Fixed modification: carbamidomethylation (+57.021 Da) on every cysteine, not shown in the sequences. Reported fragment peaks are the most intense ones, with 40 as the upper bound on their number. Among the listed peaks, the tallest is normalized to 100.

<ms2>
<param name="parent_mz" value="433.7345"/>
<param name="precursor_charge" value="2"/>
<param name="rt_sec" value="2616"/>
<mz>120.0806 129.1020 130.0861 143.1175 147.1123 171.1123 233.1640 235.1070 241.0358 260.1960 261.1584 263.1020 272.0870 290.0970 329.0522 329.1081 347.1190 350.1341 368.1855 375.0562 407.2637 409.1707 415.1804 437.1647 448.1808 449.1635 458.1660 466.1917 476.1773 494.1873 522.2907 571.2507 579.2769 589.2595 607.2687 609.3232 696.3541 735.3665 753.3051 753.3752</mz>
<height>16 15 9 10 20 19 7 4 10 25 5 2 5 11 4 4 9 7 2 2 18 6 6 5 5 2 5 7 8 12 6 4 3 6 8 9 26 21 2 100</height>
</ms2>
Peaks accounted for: 120.08 (imm F) | 129.10 (y(1)-18) | 130.09 (y(1)-17) | 143.12 (a(2)) | 147.11 (y(1)) | 171.11 (b(2)) | 233.16 (int. FL-28) | 235.11 (int. DF-28) | 260.20 (y(2)) | 261.16 (int. FL) | 263.10 (int. DF) | 272.09 (int. SSD-18) | 290.10 (int. SSD) | 347.12 (int. GSSD) | 350.13 (int. SDF) | 368.19 (y(7)-18(2+)) | 407.26 (y(3)) | 437.16 (int. SSDF) | 522.29 (y(4)) | 579.28 (a(6)) | 589.26 (b(6)-18) | 607.27 (b(6)) | 609.32 (y(5)) | 696.35 (y(6)) | 735.37 (y(7)-18) | 753.38 (y(7))
Possible peptides: {"IGSSDFLK": "near certain"}
Elemental formula: C39H63N9O13 | Calculated monoisotopic mass: 865.4545 Da | Precursor error: -0.1 ppm | Intensity explained: 83% | Bond coverage: 7 of 7 | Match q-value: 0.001 | From protein: Dolichyl-diphosphooligosaccharide--protein glycosyltransferase subunit WBP1 (WBP1, P33767) | Taxon: Saccharomyces cerevisiae | Measured neutral mass: 865.454 Da | Termini: one end was not made by the enzyme | Residues the ladder does not order: none

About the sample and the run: Source organism: Saccharomyces cerevisiae. Digestion protease: trypsin. Recorded with HCD fragmentation (instrument: Q Exactive).